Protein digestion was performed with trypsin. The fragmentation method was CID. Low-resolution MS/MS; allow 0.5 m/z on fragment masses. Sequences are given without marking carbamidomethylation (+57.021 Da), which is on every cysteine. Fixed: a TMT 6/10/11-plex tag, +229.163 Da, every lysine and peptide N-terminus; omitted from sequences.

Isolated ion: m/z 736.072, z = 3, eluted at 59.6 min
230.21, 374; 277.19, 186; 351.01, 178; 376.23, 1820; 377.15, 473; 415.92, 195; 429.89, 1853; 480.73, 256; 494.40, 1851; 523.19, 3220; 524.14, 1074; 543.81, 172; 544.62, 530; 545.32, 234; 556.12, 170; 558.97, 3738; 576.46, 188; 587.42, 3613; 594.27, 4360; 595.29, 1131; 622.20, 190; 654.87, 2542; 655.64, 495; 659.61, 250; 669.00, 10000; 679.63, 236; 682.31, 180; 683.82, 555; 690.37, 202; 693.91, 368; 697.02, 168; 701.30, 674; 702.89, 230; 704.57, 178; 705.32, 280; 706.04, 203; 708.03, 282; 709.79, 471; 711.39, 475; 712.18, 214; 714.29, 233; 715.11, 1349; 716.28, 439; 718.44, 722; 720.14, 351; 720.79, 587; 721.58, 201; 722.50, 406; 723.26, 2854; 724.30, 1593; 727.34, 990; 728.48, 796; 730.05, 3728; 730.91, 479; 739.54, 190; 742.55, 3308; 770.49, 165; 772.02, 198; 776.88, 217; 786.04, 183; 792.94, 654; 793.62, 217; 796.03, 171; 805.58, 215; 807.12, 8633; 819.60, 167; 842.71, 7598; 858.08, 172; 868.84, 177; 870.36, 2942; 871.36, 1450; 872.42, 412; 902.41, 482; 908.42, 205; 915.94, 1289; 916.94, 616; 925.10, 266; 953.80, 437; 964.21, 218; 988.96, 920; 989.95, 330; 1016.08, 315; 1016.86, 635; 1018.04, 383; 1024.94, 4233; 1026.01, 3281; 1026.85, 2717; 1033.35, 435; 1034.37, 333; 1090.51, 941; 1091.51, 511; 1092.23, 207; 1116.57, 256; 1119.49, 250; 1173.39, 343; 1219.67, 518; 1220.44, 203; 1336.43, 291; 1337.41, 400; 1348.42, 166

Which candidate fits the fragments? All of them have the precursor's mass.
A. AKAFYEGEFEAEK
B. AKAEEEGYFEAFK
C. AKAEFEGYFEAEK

Candidate B. The b and y ions that match come to 6 for A, 25 for B and 9 for C.

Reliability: very high
Ions assigned: b8++ at 669.00; b10++ at 807.12; b11++ at 842.71; y3 at 594.27; b6++ at 558.97; p-H2O+++ at 730.05; b7++ at 587.42; b9++ at 742.55; y2 at 523.19; y5 at 870.36; y4 at 723.26; b4++ at 429.89; b5++ at 494.40; y1 at 376.23; y4 iso1 at 724.30; y5 iso1 at 871.36; b12++ at 915.94; y3 iso1 at 595.29; y2 iso1 at 524.14; y7 at 1090.51; y7 iso1 at 1091.51; b3-H2O at 711.39; y1 iso1 at 377.15; y4-H2O at 705.32; b6 at 1116.57